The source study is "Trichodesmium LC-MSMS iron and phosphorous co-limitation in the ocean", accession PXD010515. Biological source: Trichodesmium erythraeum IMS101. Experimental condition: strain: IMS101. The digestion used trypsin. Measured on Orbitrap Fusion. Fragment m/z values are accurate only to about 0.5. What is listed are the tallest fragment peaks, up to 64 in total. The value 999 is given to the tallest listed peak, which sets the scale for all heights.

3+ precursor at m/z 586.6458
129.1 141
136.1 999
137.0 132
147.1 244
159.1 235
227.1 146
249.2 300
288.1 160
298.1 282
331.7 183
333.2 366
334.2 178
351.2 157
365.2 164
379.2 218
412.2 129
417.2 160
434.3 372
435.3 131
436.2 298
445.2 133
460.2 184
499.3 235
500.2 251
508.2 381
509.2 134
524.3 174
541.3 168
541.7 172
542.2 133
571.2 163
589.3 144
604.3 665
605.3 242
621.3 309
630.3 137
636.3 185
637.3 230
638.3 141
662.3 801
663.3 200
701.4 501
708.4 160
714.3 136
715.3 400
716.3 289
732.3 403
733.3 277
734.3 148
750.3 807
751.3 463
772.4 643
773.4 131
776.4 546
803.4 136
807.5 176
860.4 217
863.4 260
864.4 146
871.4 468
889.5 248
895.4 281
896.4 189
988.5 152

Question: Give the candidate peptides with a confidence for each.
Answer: LHQELELYQGLTWK [99%]

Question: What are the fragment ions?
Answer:
mz,ion
147.1,y(1)
333.2,y(2)
434.3,y(3)
604.3,y(5)
732.3,y(6)
895.4,y(7)
379.2,b(3)
508.2,b(4)
621.3,b(5)
750.3,b(6)
863.4,b(7)
129.1,y(1)-H2O
417.2,y(3)-NH3
714.3,y(6)-H2O
715.3,y(6)-NH3
351.2,a(3)
136.1,imm. Y
159.1,imm. W
435.3,y(3)+i
509.2,b(4)+i
605.3,y(5)+i
751.3,b(6)+i
864.4,b(7)+i
896.4,y(7)+i

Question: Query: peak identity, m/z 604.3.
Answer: The peak at m/z 604.3 is assigned to y(5), which represents the last 5 residues (GLTWK), charge 1+.

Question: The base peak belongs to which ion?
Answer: m/z 136.1 is imm. Y: the immonium ion of tyrosine.

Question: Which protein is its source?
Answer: AhpC/TSA antioxidant enzyme (Tery_4161, Q10X57), residues 100 to 113.

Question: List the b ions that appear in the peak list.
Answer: b3, b4, b5, b6 and b7.